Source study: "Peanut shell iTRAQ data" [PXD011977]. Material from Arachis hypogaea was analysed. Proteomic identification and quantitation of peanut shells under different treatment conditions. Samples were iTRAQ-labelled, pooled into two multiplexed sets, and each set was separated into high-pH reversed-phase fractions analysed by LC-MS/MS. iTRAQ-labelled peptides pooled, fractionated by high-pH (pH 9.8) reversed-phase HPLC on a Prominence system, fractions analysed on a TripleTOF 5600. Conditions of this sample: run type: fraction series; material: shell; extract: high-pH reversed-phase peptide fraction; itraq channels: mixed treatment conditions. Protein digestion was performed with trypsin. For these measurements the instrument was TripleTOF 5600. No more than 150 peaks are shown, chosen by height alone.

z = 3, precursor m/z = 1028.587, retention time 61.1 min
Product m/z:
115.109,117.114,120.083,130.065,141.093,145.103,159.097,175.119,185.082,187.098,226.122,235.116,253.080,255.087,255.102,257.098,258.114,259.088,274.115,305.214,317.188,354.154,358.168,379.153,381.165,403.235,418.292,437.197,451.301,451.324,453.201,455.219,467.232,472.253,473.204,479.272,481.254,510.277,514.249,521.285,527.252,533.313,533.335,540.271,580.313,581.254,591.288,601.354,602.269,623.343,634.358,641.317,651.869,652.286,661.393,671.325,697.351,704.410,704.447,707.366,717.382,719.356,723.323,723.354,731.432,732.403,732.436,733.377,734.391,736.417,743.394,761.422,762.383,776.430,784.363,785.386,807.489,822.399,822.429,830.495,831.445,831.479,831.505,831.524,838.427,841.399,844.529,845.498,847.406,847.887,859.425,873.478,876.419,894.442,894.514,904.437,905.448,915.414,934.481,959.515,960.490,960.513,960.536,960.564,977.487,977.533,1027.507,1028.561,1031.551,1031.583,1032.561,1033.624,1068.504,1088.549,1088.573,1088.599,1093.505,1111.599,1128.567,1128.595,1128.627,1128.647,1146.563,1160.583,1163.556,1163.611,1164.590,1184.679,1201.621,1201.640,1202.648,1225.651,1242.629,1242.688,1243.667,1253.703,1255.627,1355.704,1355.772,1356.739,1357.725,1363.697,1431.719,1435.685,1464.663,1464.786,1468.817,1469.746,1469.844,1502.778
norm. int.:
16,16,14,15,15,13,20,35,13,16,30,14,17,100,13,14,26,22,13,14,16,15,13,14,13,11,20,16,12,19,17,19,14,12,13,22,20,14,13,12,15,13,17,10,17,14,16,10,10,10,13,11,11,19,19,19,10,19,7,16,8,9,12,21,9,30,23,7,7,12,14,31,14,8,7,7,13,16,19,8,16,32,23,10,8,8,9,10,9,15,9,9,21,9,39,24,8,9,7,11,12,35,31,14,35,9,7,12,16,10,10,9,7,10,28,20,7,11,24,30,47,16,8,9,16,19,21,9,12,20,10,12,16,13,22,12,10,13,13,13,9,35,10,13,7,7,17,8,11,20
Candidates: {"[iTRAQ8plex]-LDQAVEQLTEAILLNPHSAILYATR": "90%"}
Calculated mass: 3082.6970 Da; Precursor neutral mass: 3082.739 Da; Residues the ladder does not order: D2-Q3, A4-V5, L8-A11, L13-N15, S18-I20, L21-T24
Assigned peaks:
y10	1128.627
y8	894.514
y1	175.119
b5	831.479
b6	960.536
b7	1088.599
b1	418.292
b11	1502.778
b3	661.393
y13	1468.817
reporter	115.109
y9	1031.551
reporter	117.114
tag ion	305.214
y11-NH3	1225.651
y10-NH3	1111.599
y5	623.343
y9 isotope	1032.561